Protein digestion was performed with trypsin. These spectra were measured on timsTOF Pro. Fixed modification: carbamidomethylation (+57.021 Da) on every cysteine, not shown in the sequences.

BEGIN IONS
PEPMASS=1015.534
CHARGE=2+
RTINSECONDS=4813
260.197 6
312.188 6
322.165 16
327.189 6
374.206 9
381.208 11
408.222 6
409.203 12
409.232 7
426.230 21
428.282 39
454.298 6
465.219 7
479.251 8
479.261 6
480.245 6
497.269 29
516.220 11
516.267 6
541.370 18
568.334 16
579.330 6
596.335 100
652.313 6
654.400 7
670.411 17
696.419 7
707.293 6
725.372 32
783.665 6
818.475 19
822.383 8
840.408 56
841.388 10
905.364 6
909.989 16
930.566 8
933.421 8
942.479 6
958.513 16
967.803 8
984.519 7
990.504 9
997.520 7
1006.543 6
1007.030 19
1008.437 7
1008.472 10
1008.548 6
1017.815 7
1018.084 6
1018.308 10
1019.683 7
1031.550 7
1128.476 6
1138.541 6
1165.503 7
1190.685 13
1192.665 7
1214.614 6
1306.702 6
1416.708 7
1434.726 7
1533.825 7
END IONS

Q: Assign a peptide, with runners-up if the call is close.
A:
  NPLTAVEDPYLFELPALK	firm, 99%

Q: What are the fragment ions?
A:
* 596.335 = b6
* 840.408 = b8
* 428.282 = y4
* 725.372 = b7
* 497.269 = b5
* 426.230 = b4
* 1007.030 = precursor-NH3^2+
* 541.370 = y5
* 670.411 = y6
* 909.989 = y16^2+
* 958.513 = y17^2+
* 1190.685 = y10
* 409.203 = b4-NH3
* 374.206 = int PYL
* 930.566 = y8
* 822.383 = b8-H2O
* 1533.825 = y13
* 1416.708 = y12-H2O
* 1434.726 = y12
* 480.245 = b5-NH3
* 312.188 = int PLT
* 260.197 = y2
* 1006.543 = precursor-H2O^2+
* 479.261 = b5-H2O
* 408.222 = b4-H2O

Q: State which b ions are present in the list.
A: b4, b5, b6, b7 and b8.

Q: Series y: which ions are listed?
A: y2, y4, y5, y6, y8, y10, y12, y13, y16 and y17.